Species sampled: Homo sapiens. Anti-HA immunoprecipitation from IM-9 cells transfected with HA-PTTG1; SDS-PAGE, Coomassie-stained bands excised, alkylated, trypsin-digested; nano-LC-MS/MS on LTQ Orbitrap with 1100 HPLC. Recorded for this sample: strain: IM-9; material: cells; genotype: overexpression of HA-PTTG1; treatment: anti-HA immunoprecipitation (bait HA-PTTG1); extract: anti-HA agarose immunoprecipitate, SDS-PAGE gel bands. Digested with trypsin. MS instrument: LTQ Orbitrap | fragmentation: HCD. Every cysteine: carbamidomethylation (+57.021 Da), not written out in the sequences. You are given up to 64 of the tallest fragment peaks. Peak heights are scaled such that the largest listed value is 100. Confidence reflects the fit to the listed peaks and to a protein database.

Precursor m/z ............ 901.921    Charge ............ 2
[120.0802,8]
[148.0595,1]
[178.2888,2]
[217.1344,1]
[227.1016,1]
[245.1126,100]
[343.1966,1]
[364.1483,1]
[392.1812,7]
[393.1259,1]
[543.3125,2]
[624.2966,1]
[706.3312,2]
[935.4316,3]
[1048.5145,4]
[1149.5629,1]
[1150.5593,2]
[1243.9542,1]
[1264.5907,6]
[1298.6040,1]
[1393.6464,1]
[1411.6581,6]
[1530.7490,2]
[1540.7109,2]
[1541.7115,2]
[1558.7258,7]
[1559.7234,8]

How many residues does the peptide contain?
15 residues in total.

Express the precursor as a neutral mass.
It comes to 1801.827 Da, via (m/z − 1.00728) × 2.

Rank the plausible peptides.
#1 DKVSLTCMITDFFPE: near certain, 99%

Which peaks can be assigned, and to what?
120.0802 imm F
148.0595 y1
227.1016 b2-17
245.1126 y2
343.1966 b3
364.1483 TDF internal
392.1812 y3
393.1259 TCM internal
543.3125 b5
706.3312 b12^2
935.4316 b8
1048.5145 b9
1149.5629 b10
1264.5907 b11
1393.6464 b12-18
1411.6581 b12
1540.7109 b13-18
1541.7115 b13-17
1558.7258 b13
1559.7234 y13

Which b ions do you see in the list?
b3, b5, b8, b9, b10, b11, b12 and b13.